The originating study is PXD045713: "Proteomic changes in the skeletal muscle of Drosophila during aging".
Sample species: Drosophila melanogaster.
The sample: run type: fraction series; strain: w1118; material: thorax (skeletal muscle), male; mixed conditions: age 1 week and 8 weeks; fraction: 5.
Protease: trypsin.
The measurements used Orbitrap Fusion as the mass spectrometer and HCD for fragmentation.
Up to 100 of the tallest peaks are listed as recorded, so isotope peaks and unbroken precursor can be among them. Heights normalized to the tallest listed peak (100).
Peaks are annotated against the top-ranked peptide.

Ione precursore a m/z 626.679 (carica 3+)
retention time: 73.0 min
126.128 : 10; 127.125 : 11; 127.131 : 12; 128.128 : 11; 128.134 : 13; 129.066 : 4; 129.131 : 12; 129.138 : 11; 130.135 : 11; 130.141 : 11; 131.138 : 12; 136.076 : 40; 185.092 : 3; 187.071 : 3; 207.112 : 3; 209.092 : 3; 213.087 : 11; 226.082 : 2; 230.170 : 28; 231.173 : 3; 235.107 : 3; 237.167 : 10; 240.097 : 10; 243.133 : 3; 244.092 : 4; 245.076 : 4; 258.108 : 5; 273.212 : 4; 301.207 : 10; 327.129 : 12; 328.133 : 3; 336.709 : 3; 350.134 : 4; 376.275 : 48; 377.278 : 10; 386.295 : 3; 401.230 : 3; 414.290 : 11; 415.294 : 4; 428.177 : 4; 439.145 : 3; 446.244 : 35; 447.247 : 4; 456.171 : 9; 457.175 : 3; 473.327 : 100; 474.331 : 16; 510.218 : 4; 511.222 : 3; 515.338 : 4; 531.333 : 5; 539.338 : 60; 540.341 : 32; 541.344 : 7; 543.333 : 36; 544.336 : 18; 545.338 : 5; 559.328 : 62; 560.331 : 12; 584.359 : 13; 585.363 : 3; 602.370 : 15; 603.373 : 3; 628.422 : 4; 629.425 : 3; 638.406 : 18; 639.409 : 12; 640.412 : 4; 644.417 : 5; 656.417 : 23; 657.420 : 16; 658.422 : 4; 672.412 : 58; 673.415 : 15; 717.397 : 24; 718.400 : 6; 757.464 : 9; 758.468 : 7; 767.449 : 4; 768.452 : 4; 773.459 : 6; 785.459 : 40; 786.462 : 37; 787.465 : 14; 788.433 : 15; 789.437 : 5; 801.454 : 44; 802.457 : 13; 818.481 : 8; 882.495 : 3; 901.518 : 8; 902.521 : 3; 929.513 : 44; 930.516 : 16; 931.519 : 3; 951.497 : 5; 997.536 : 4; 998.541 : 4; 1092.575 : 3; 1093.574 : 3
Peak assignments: 376.275 -> y1 +K(+229.16); 539.338 -> y2 +Y; 638.406 -> y3 +V; 767.449 -> y4 +E; 301.207 -> b1 +(+229.16)-A; 414.290 -> b2 +I; 543.333 -> b3 +E; 656.417 -> b4 +L; 785.459 -> b5 +E; 997.536 -> b7 +PD; 273.212 -> a1; 386.295 -> a2; 515.338 -> a3; 628.422 -> a4; 757.464 -> a5; 327.129 -> int PDN; 456.171 -> int EPDN; 136.076 -> immonium Y; 230.170 -> cleaved tag; 126.128 -> reporter ion; 127.125 -> reporter ion; 127.131 -> reporter ion; 128.128 -> reporter ion; 128.134 -> reporter ion; 129.131 -> reporter ion; 129.138 -> reporter ion; 130.135 -> reporter ion; 130.141 -> reporter ion; 131.138 -> reporter ion; 231.173 -> cleaved tag iso1; 328.133 -> int PDN iso1; 377.278 -> y1 iso1; 415.294 -> b2 iso1; 457.175 -> int EPDN iso1; 540.341 -> y2 iso1; 541.344 -> y2 iso2; 544.336 -> b3 iso1; 545.338 -> b3 iso2; 629.425 -> a4 iso1; 639.409 -> y3 iso1; 640.412 -> y3 iso2; 657.420 -> b4 iso1; 658.422 -> b4 iso2; 758.468 -> a5 iso1; 768.452 -> y4 iso1; 786.462 -> b5 iso1; 787.465 -> b5 iso2; 998.541 -> b7 iso1
Best match: (+229.16)-AIELEPDNEVYK(+229.16) - secure, 99%
Elemental formula: C79[13C]8H138N16[15N]2O27 | Monoisotopic mass: 1877.0188 Da | Share of listed intensity explained: 51% | Cleavages seen: 10 of 11 | Organism: Drosophila melanogaster | Residues whose order the peaks leave open: P6-D7
Likely also present: (+229.16)-TDIIEQYADEPK(+229.16)/3 at m/z 627.34, with 446.244 -> b2; 473.327 -> y2; 559.328 -> b3; 602.370 -> y3; 672.412 -> b4; 717.397 -> y4; 788.433 -> y5; 801.454 -> b5; 929.513 -> b6; 951.497 -> y6; 1092.575 -> b7